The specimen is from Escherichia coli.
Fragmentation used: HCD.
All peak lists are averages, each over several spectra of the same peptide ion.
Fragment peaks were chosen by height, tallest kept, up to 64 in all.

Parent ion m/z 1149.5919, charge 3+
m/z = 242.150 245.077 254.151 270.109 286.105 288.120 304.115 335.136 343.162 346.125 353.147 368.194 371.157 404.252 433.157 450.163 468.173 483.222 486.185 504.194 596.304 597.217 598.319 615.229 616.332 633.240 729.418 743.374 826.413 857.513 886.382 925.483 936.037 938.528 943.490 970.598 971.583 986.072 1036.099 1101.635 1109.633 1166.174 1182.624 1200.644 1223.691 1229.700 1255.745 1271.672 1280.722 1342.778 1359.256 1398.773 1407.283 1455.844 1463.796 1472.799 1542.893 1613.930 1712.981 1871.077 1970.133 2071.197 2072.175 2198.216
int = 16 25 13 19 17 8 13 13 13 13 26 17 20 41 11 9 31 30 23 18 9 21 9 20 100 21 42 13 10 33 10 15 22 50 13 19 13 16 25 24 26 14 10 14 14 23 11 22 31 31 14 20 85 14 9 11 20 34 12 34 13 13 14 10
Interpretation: EASTDEPGVN[Deamidated]DLFTVGTVASILQMLKLPDGTVK, firm, 99%
Elemental formula: C151H248N36O53S
Explained intensity: 62%
Backbone bonds with an ion: 21 of 32
Protein: Lon protease (lon, P0A9M0)
Position in protein: 57-89
Species: Escherichia coli
Fragment matches: 404.252 = y4 | 616.332 = y6 | 729.418 = y7 | 857.513 = y8 | 970.598 = y9 | 1101.635 = y10 | 1229.700 = y11 | 1342.778 = y12 | 1542.893 = y14 | 1613.930 = y15 | 1871.077 = y18 | 936.037 = y18 2+ | 1970.133 = y19 | 2071.197 = y20 | 1036.099 = y20 2+ | 1109.633 = y21 2+ | 1166.174 = y22 2+ | 1223.691 = y23 2+ | 1359.256 = y26 2+ | 288.120 = b3 | 504.194 = b5 | 633.240 = b6 | 886.382 = b9 | 598.319 = y6-H2O | 1398.773 = y27-H2O 2+ | 1463.796 = y28-NH3 2+ | 270.109 = b3-H2O | 371.157 = b4-H2O | 486.185 = b5-H2O | 615.229 = b6-H2O | 242.150 = int. LQ | 245.077 = int. DE | 254.151 = int. PGV | 286.105 = int. STD-H2O | 304.115 = int. STD | 346.125 = int. TDE | 433.157 = int. STDE | 2072.175 = y20 isotope